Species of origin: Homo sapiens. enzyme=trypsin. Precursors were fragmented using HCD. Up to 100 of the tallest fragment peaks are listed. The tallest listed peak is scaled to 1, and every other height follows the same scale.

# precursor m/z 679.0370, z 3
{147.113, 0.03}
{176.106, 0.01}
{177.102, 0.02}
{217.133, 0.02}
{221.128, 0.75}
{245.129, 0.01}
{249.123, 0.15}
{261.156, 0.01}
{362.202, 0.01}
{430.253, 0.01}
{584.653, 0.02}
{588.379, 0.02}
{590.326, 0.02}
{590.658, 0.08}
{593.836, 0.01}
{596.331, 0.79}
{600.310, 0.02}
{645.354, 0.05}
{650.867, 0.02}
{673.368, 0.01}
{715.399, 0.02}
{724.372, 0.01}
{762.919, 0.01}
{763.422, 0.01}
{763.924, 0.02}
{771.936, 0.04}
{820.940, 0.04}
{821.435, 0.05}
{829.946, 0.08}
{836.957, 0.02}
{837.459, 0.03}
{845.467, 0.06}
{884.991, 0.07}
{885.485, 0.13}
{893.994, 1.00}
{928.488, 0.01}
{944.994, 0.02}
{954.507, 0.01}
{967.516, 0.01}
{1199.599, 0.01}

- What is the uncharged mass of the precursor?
  2034.089 Da, from (m/z − 1.00728) × 3.

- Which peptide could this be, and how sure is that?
  1. TFPFLEGLRDRDLITNK (prob. 99%)

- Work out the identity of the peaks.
  y1	147.113
int. FP-CO	217.133
a2	221.128
int. FP	245.129
b2	249.123
y2	261.156
y3	362.202
y7++	430.253
y5	588.379
y15+++	596.331
y16+++	645.354
y11++	650.867
p-NH3+++	673.368
y12++	715.399
b12++	724.372
y13-H2O++	762.919
y13-NH3++	763.422
y13-NH3++ isotope	763.924
y13++	771.936
y14-NH3++	836.957
b14++	837.459
y14++	845.467
y15-H2O++	884.991
y15-NH3++	885.485
y15++	893.994
b16++	944.994
y16++	967.516